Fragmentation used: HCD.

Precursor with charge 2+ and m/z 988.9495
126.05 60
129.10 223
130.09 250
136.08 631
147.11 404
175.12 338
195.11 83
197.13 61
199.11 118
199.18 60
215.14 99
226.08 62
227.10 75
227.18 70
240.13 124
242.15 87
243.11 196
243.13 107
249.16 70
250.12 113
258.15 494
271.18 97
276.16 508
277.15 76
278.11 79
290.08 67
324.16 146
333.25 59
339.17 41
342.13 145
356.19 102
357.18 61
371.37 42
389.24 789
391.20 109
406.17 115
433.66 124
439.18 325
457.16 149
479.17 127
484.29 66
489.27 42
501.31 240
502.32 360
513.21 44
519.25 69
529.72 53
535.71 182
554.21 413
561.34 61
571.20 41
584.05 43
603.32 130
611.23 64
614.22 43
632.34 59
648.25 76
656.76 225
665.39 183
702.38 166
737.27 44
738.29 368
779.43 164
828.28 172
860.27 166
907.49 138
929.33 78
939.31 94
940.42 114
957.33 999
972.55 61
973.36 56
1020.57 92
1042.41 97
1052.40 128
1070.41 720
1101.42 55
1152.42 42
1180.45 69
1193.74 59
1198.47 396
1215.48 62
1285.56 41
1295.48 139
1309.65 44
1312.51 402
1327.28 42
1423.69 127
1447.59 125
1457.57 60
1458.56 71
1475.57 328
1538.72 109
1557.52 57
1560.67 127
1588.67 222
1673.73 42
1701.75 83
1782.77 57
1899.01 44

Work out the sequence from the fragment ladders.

The precursor at m/z 988.9495 with charge 2+ has a neutral mass of 1975.884 Da.

We read the y series from the C-terminus, starting from water plus a proton (19.018):
y1 147.11: +128.09 = K
y2 276.16: +129.05 = E
y3 389.24: +113.08 = L/I
y4 502.32: +113.08 = L/I
y5 665.39: +163.07 = Y
y6 779.43: +114.04 = N
y7 907.49: +128.06 = Q
y8 1020.57: +113.08 = L/I
y10 1309.65: +289.08 = tentatively C(+57.02) + E, order unknown
y(n) 1423.69: +114.04 = maybe N, or G + G
y(n) 1538.72: +115.03 = D
From the last y ion to the intact peptide (MH+): 438.17 = an unresolved gap

b series, N-terminal end first, starting from the mass of a proton (1.007):
b2 195.11: +194.10 = maybe P + P
b3 324.16: +129.05 = E
b4 439.18: +115.02 = D
b5 554.21: +115.03 = D
b6 611.23: +57.02 = G
b8 828.28: +217.05 = tentatively C(+57.02) + G, order unknown
b9 957.33: +129.05 = E
b10 1070.41: +113.08 = L/I
b11 1198.47: +128.06 = Q
b12 1312.51: +114.04 = N
b13 1475.57: +163.06 = Y
b14 1588.67: +113.10 = L/I
b15 1701.75: +113.08 = L/I
Taking water and the last b ion from MH+ leaves 257.13 = tentatively A + W, or E + K, or R + T, order unknown

Given the precursor mass, the b ion at 611.23 and the y ion at 1309.65 break bonds that are 57.02 apart: G
Given the precursor mass, the b ion at 828.28 and the y ion at 1309.65 break bonds that are 160.03 apart: C(+57.02)

Result: [gap 194.10]EDDGGC(cam)ELQNYLLEK, incomplete where a mass is shown. Read L as L or I.

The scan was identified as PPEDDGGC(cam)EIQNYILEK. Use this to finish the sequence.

194.10: PP, 194.106 by calculation
Whole peptide: calculated 1975.883 Da, measured 1975.884.

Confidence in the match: firm
Fragment ions: 957.33: b9, 389.24: y3, 1070.41: b10, 136.08: Y immonium, 276.16: y2, 258.15: y2-H2O, 554.21: b5, 147.11: y1, 1312.51: b12, 1198.47: b11, 502.32: y4, 1475.57: b13, 439.18: b4, 130.09: y1-NH3, 129.10: y1-H2O, 1588.67: b14, 243.11: int QN, 665.39: y5, 828.28: b8, 779.43: y6, 457.16: int PEDD, 324.16: b3, 342.13: int PED, 1295.48: b12-NH3, 907.49: y7, 1052.40: b10-H2O, 1560.67: a14, 1423.69: y12, 1447.59: a13, 199.11: int PE-CO, 406.17: int QNY, 940.42: y16++, 250.12: int NY-CO, 391.20: int NYI, 1538.72: y13, 243.13: int EI, 356.19: int IQN, 215.14: int EI-CO, 1042.41: a10, 939.31: b9-H2O, 1020.57: y8, 242.15: int IQ, 195.11: b2, 1701.75: b15, 278.11: int NY, 929.33: a9, 277.15: int YI, 227.10: int PE, 1458.56: b13-H2O isotope, 249.16: int YI-CO, 227.18: int IL, 1180.45: b11-H2O, 519.25: int IQNY, 290.08: int C(cam)E, 611.23: b6, 1457.57: b13-H2O, 199.18: int IL-CO, 1309.65: y10, 571.20: int PEDDGG